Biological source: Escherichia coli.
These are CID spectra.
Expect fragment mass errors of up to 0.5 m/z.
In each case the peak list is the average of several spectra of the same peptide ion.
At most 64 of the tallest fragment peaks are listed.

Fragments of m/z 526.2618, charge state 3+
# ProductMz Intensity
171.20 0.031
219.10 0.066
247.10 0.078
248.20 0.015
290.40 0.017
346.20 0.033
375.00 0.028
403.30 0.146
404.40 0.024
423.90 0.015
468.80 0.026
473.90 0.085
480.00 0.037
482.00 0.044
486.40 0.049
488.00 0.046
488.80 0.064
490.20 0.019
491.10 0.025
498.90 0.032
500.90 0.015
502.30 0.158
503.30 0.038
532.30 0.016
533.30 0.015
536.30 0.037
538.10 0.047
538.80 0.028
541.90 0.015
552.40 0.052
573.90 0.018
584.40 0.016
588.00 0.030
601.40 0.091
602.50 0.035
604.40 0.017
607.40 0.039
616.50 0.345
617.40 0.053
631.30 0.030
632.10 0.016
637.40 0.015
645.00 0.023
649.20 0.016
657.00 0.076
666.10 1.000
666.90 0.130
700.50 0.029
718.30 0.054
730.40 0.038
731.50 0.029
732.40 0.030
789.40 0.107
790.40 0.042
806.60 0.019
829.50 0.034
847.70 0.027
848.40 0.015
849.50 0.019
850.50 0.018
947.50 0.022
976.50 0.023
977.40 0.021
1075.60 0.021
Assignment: DMVKPEEM(+15.99)VVLDR (prob. 99%)
Mods: oxidation on M8; Monoisotopic mass: 1575.7637 Da; Intensity explained: 61%; Bond coverage: 8 of 12; Protein match: Isoleucine--tRNA ligase (ileS, P00956); Residues: 674-686; Organism: Escherichia coli
Fragment annotation:
y3 403.30
y4 502.30
y5 601.40
y9^2 552.40
y10^2 616.50
y11^2 666.10
b2 247.10
b3 346.20
b6 700.50
b7 829.50
b8 976.50
b8^2 488.80
b9 1075.60
b10^2 588.00
y6-H2O 730.40
a2 219.10
y3 iso1 404.40
y4 iso1 503.30
y5 iso1 602.50